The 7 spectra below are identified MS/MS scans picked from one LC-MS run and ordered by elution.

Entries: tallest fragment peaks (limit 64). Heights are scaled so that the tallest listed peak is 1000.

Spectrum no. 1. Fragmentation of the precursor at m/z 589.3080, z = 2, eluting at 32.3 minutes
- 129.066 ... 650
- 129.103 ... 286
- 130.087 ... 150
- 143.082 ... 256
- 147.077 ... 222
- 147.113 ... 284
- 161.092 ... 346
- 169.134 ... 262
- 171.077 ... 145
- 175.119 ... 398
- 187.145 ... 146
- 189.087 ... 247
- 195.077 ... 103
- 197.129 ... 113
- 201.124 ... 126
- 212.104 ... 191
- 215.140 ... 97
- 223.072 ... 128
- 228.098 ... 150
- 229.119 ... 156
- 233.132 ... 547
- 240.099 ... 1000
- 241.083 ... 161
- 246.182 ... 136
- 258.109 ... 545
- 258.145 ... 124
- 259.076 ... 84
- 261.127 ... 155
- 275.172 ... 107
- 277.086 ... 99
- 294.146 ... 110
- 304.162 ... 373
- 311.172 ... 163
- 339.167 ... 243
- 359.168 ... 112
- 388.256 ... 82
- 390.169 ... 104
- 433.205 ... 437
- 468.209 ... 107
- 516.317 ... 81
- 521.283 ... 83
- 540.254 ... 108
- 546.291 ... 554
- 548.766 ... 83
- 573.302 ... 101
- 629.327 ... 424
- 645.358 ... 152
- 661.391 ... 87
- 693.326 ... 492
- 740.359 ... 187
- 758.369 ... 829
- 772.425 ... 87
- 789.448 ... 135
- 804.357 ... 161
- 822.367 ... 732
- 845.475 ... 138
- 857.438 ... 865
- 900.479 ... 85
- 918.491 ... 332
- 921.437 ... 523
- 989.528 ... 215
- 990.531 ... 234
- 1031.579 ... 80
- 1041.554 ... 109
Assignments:
* 129.103 = y1-H2O
* 130.087 = y1-NH3
* 147.113 = y1
* 161.092 = a2
* 171.077 = b2-H2O
* 189.087 = b2
* 228.098 = b3-H2O
* 258.145 = y2-NH3
* 275.172 = y2
* 388.256 = y3
* 516.317 = y4
* 645.358 = y5
* 845.475 = y7
* 989.528 = y9
* 990.531 = y9+i
Rank 1: STGSSLEQIQK
Reliability: fairly confident, 90%
Chemical formula: C48H84N14O20
Matched intensity: 17%
Organism: Danio rerio
Measured neutral mass: 1176.601 Da

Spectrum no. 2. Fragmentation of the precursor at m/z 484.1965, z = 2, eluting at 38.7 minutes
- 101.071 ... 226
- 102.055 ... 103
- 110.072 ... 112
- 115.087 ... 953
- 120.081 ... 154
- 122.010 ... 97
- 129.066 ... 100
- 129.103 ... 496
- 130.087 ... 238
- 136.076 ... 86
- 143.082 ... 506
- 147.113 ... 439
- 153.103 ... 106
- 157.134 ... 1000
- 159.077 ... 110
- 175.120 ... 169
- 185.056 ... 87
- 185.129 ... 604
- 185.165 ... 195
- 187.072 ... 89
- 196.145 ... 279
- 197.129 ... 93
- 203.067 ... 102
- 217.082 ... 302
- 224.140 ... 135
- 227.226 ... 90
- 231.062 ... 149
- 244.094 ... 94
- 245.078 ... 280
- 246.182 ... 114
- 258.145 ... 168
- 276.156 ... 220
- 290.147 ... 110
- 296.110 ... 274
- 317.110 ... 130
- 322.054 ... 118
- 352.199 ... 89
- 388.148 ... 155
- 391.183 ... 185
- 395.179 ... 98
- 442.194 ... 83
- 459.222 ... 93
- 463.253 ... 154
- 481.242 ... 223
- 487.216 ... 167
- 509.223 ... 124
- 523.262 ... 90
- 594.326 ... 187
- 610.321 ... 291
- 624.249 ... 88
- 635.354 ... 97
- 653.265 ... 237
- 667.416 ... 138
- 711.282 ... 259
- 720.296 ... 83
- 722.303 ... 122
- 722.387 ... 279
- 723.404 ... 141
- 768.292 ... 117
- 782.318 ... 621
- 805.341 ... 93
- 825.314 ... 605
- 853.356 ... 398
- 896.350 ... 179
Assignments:
* 102.055 = Imm-E
* 115.087 = a2
* 129.103 = y1-H2O
* 130.087 = y1-NH3
* 143.082 = b2
* 147.113 = y1
* 244.094 = internal-AGD
* 258.145 = y2-H2O
* 276.156 = y2
* 322.054 = internal-GDC[+45.9877]
* 391.183 = y3
* 653.265 = y5
* 768.292 = y6
* 825.314 = y7
* 896.350 = y8
Rank 1: AAGDC[+45.9877]LDEK
Reliability: fairly confident, 90%
Organism: Danio rerio
Measured neutral mass: 966.378 Da

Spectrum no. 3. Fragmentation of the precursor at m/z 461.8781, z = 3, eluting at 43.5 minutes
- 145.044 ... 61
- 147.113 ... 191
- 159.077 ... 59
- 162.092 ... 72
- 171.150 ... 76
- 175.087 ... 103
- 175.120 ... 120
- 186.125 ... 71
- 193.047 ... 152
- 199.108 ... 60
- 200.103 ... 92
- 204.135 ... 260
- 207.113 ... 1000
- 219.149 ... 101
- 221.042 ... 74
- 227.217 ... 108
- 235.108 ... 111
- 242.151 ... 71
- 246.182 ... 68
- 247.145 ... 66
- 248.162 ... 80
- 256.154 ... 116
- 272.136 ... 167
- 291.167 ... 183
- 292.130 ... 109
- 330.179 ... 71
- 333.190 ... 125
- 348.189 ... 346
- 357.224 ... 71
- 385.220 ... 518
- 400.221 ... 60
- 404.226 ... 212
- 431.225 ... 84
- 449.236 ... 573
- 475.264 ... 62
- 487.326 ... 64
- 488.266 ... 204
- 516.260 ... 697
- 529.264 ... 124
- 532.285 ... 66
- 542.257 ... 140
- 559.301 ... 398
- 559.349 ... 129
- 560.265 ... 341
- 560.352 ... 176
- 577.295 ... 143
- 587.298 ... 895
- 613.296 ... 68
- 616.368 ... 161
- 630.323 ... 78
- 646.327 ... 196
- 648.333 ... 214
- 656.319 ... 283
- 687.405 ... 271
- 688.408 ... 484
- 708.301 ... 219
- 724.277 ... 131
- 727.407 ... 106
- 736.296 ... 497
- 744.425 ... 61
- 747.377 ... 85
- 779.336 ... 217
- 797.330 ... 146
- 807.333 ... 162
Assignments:
* 147.113 = y1
* 159.077 = internal-TG
* 186.125 = y2-H2O
* 193.047 = internal-AC[+45.9877]-CO
* 200.103 = internal-AQ
* 204.135 = y2
* 221.042 = internal-AC[+45.9877]
* 272.136 = b2
* 291.167 = y3
* 330.179 = y4-H2O
* 348.189 = y4
* 357.224 = a3
* 385.220 = b3
* 431.225 = y5-H2O
* 449.236 = y5
* 488.266 = a4
* 516.260 = b4
* 559.301 = a5
* 560.265 = y6-NH3
* 577.295 = y6
* 587.298 = b5
* 630.323 = y7-H2O
* 648.333 = y7
* 708.301 = a6
* 736.296 = b6
* 779.336 = a7
* 797.330 = y8
* 807.333 = b7
Rank 1: RDLMAC[+45.9877]AQTGSGK
Reliability: fairly confident, 90%
Measured neutral mass: 1382.612 Da

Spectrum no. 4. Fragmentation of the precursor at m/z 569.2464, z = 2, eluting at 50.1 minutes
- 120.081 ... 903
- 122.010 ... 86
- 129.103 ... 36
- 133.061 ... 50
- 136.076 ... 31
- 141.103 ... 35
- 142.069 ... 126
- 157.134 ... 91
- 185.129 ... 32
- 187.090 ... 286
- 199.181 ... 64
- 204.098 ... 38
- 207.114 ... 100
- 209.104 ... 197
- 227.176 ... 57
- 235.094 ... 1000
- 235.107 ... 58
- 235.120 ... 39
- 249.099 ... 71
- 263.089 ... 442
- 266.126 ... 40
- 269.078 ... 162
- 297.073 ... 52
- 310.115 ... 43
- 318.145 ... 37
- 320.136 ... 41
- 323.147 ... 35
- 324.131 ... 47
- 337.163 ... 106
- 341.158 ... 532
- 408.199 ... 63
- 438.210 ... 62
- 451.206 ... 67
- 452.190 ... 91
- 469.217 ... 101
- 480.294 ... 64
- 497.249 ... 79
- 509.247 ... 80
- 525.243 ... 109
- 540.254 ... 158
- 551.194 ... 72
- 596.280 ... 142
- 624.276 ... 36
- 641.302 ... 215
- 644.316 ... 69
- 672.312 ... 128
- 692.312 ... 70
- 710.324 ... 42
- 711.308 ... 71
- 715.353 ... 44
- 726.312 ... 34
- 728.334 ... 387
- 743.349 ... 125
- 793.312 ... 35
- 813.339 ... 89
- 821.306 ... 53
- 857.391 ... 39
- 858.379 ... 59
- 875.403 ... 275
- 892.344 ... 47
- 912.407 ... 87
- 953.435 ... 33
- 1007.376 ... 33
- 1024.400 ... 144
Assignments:
* 120.081 = Imm-F
* 133.061 = y1
* 204.098 = y2
* 207.114 = internal-FS-CO
* 209.104 = internal-HA
* 235.094 = a2
* 235.107 = internal-FS
* 263.089 = b2
* 266.126 = internal-QH
* 269.078 = internal-C[+45.9877]F-CO
* 297.073 = internal-C[+45.9877]F
* 323.147 = y3-H2O
* 324.131 = y3-NH3
* 337.163 = internal-AQH
* 341.158 = y3
* 408.199 = internal-AQHA
* 438.210 = y8^2
* 451.206 = y4-H2O
* 452.190 = y4-NH3
* 469.217 = y4
* 540.254 = y5
* 624.276 = y6-NH3
* 641.302 = y6
* 710.324 = y7-H2O
* 711.308 = y7-NH3
* 728.334 = y7
* 857.391 = y8-H2O
* 858.379 = y8-NH3
* 875.403 = y8
* 1007.376 = y9-NH3
* 1024.400 = y9
Rank 1: LC[+45.9877]FSTAQHAN
Reliability: fairly confident, 90%
Measured neutral mass: 1136.478 Da

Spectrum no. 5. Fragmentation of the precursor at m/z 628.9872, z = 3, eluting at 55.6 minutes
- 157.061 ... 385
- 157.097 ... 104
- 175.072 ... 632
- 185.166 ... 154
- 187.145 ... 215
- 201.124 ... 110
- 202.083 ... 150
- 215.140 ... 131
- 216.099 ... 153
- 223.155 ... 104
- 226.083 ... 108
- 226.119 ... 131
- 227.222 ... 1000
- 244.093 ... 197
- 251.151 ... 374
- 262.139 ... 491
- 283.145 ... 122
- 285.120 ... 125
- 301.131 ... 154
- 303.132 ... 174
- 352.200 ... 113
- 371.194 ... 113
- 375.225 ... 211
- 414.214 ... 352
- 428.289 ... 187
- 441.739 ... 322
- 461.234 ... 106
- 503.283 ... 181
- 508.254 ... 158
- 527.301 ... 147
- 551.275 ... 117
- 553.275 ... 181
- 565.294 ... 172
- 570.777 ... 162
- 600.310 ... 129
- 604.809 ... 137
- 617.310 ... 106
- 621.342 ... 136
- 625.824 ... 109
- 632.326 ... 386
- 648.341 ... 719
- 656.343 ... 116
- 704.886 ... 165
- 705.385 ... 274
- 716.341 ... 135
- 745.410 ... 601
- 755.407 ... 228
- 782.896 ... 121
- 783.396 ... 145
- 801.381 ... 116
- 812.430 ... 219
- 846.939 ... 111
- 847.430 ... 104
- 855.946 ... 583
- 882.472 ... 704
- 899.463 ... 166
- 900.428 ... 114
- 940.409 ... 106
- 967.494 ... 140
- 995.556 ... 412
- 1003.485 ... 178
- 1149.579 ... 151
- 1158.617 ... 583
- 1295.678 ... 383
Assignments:
* 157.061 = b2-H2O
* 175.072 = b2
* 187.145 = internal-TL-CO
* 202.083 = internal-SN
* 215.140 = internal-TL
* 216.099 = internal-NT
* 223.155 = internal-LH-CO
* 244.093 = b3-H2O
* 251.151 = internal-LH
* 262.139 = y2
* 285.120 = internal-SNT-H2O
* 301.131 = internal-HY
* 303.132 = internal-SNT
* 352.200 = internal-TLH
* 371.194 = internal-IEQ
* 375.225 = y3
* 414.214 = internal-LHY
* 441.739 = y7^2
* 503.283 = y4
* 508.254 = internal-HIEQ
* 527.301 = internal-LHYI
* 551.275 = internal-HYIH
* 570.777 = b10^2
* 632.326 = y5
* 648.341 = y10^2
* 704.886 = y11^2
* 705.385 = y11^2+i
* 745.410 = y6
* 755.407 = y12^2
* 812.430 = y13^2
* 846.939 = y14-H2O^2
* 847.430 = y14-NH3^2
* 855.946 = y14^2
* 882.472 = y7
* 899.463 = y15^2
* 995.556 = y8
* 1003.485 = b9
* 1158.617 = y9
* 1295.678 = y10
Rank 1: SSSNTLHYIHIEQLDK
Reliability: confident, 99%
Chemical formula: C82H129N23O28
Matched intensity: 73%
Organism: Danio rerio
Measured neutral mass: 1883.940 Da

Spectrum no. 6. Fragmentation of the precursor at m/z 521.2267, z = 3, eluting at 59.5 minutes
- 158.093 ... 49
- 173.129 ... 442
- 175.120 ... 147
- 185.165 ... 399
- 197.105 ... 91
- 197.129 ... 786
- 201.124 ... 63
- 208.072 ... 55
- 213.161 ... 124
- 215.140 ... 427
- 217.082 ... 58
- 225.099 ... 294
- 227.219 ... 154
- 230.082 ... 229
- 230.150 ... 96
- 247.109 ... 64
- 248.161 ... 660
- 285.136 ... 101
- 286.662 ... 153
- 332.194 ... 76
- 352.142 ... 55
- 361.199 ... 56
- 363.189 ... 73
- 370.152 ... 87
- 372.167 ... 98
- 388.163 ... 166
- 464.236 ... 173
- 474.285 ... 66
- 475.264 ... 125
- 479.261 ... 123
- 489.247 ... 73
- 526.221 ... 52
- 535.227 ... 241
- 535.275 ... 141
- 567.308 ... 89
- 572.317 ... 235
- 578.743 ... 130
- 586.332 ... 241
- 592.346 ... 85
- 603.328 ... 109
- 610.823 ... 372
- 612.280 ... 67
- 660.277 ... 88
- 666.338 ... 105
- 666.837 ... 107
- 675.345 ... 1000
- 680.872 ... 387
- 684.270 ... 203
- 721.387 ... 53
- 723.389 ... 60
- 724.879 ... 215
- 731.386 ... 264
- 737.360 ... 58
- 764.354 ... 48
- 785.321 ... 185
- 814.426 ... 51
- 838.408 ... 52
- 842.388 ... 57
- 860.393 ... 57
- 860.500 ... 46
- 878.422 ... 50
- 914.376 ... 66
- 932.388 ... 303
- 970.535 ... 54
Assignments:
* 215.140 = a2
* 230.150 = y2-H2O
* 248.161 = y2
* 363.189 = y3
* 370.152 = internal-YSH-H2O
* 372.167 = internal-SHF
* 388.163 = internal-YSH
* 464.236 = y4
* 526.221 = y9-H2O^2
* 535.227 = y9^2
* 535.275 = y5
* 578.743 = y10^2
* 612.280 = b5-H2O
* 660.277 = y11^2
* 684.270 = y6
* 785.321 = y7
* 860.393 = b7-H2O
* 914.376 = y8-H2O
* 932.388 = y8
Rank 1: EIYSHFTC[+45.9877]ATDTK
Reliability: fairly confident, 90%
Organism: Danio rerio
Measured neutral mass: 1560.658 Da

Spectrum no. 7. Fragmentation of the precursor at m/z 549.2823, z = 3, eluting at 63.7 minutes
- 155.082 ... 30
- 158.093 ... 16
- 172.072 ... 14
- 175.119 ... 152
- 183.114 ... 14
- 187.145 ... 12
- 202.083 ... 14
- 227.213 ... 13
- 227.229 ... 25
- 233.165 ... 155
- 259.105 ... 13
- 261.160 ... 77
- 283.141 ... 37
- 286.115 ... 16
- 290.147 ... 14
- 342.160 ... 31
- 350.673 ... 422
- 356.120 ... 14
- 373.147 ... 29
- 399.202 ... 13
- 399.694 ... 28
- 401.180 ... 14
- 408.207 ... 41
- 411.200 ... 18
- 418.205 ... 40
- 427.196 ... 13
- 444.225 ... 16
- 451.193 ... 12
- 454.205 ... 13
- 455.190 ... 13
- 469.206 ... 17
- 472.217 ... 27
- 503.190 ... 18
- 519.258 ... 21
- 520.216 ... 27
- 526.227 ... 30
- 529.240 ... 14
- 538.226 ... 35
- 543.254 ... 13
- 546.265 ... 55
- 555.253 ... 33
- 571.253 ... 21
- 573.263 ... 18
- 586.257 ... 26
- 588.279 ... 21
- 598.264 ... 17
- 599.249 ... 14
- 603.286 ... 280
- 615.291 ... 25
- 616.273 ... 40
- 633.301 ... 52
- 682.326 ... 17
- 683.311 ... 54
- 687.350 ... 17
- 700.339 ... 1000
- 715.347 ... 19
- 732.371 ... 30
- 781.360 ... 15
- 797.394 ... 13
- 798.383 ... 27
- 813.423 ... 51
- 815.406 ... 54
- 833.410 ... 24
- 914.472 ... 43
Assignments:
* 155.082 = internal-PG
* 158.093 = y1-NH3
* 172.072 = internal-NG
* 175.119 = y1
* 202.083 = internal-SN
* 233.165 = a2
* 259.105 = internal-SNG
* 261.160 = b2
* 283.141 = internal-PGQ
* 286.115 = internal-NGN
* 290.147 = y2
* 342.160 = y6-NH3^2
* 350.673 = y6^2
* 373.147 = internal-SNGN
* 401.180 = y3-NH3
* 411.200 = internal-PGQQ
* 418.205 = y3
* 444.225 = b4-H2O
* 519.258 = b5
* 526.227 = internal-PGQQD
* 529.240 = y4-NH3
* 546.265 = y4
* 586.257 = y5-NH3
* 603.286 = y5
* 615.291 = b6-H2O
* 616.273 = b6-NH3
* 633.301 = b6
* 682.326 = y6-H2O
* 683.311 = y6-NH3
* 700.339 = y6
* 715.347 = b7-NH3
* 732.371 = b7
* 813.423 = y7
* 815.406 = b8-H2O
* 833.410 = b8
* 914.472 = y8
Rank 1: FLSNGNVTIPGQQDR
Reliability: confident, 99%
Chemical formula: C70H112N22O24
Matched intensity: 84%
Measured neutral mass: 1644.825 Da

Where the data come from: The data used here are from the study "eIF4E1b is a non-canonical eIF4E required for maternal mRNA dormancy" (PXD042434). Taxon: Danio rerio. The digest was prepared with trypsin. The data were collected using HCD fragmentation.